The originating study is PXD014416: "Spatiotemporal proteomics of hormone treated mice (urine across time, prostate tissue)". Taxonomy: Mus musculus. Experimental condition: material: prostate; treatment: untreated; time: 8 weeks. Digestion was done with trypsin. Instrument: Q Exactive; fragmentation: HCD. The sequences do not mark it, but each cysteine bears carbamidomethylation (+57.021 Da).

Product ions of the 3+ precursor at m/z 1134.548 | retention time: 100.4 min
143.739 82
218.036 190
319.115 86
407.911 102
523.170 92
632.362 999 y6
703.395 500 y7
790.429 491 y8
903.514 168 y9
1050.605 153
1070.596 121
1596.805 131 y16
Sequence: GVSVGSSTLLCEEGCAVVVDTGSSFISAPTSSLK
P(correct): 0.60